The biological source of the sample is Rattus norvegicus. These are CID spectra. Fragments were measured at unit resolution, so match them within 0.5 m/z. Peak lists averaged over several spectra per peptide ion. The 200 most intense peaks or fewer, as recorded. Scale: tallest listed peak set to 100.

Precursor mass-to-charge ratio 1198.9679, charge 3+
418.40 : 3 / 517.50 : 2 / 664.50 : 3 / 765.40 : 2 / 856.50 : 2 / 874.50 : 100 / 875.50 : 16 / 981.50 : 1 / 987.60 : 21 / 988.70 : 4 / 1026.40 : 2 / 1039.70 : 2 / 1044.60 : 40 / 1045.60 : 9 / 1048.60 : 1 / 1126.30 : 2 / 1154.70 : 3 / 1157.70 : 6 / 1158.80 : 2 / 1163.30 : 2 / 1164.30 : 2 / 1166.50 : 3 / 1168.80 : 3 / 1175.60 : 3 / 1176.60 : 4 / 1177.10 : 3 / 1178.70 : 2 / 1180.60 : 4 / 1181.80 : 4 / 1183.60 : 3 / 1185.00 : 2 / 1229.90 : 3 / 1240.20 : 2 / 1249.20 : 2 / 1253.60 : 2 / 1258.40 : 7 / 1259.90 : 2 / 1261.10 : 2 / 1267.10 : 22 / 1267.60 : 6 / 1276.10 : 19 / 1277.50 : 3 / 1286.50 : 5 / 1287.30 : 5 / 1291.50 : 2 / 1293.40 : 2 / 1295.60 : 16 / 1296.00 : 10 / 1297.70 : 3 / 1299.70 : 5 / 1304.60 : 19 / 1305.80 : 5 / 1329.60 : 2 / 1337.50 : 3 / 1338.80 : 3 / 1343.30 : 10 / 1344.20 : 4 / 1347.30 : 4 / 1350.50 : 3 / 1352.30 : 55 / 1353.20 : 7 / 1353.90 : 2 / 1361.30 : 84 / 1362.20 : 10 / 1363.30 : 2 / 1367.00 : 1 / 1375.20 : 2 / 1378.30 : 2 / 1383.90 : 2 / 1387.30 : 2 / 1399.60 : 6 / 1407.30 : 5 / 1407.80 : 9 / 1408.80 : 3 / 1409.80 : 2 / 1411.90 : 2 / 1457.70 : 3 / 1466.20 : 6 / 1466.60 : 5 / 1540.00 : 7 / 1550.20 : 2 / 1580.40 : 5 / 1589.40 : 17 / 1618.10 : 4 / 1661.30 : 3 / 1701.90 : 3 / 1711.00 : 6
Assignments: 664.50 is y6; 874.50 is y8; 987.60 is y9; 1044.60 is y10; 1157.70 is y11; 1183.60 is b10; 1276.10 is b21²⁺; 1304.60 is b22²⁺; 1361.30 is b23²⁺; 1466.20 is b25²⁺; 1540.00 is b26²⁺; 1661.30 is b29²⁺; 1711.00 is b30²⁺; 856.50 is y8-H2O; 1267.10 is b21-H2O²⁺; 1295.60 is b22-H2O²⁺; 1352.30 is b23-H2O²⁺; 875.50 is y8 iso1; 988.70 is y9 iso1; 1045.60 is y10 iso1; 1158.80 is y11 iso1
Best candidate: MSLSSFFLNRPFIFFIMEETIGIPLFVGSVR (very strong)
Chemical formula: C172H260N38O42S2
Monoisotopic mass: 3593.8819 Da
Bond coverage: 9 of 30
Order not fixed by the main ion series: M1-R10, P11-T20, P24-L25, V27-S29